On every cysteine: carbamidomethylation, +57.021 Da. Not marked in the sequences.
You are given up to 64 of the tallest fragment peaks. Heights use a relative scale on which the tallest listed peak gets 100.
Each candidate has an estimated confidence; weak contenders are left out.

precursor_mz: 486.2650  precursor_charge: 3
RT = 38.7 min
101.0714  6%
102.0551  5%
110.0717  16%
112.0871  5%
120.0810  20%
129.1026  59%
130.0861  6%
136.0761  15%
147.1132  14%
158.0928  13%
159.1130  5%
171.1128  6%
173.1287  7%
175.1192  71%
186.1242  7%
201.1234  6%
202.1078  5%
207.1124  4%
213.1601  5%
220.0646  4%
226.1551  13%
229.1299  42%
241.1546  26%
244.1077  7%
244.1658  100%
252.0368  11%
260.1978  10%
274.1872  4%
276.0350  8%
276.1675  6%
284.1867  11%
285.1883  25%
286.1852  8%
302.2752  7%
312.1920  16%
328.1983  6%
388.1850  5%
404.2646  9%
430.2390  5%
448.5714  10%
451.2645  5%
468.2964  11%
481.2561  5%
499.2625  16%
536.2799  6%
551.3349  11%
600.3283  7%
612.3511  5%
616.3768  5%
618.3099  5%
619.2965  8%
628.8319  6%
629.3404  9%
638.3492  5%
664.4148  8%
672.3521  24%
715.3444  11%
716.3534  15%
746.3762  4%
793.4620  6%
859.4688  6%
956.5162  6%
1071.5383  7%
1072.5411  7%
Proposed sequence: ISGKDYELFKTR (confidence 0.99)
Mods: none
Chemical formula: C66H105N17O20
Mass error: +0.7 ppm
Matched intensity: 32%
Backbone bonds with an ion: 11 of 11
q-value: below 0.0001
Species: Ectocarpus siliculosus
Precursor neutral mass: 1455.773 Da
Peak annotations:
mz,ion
102.0551,imm. E
112.0871,imm. R-NH3
120.0810,imm. F
136.0761,imm. Y
158.0928,y1-NH3
173.1287,a2
175.1192,y1
201.1234,b2
276.1675,y2
388.1850,b7-H2O 2+
404.2646,y3
448.5714,y11 3+
536.2799,y8 2+
551.3349,y4
600.3283,y9 2+
628.8319,y10 2+
664.4148,y5
672.3521,y11 2+
793.4620,y6
956.5162,y7
1071.5383,y8
1072.5411,y8 iso1

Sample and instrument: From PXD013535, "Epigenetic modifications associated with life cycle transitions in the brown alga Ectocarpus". The sample was sourced from Ectocarpus siliculosus. Conditions of this sample: strain: Ec32; material: histones from isolated nuclei; extract: acid-extracted histones, SDS-PAGE gel band, protease digest. The protease used was trypsin. Mass spectrometer Q Exactive HF-X, fragmentation HCD.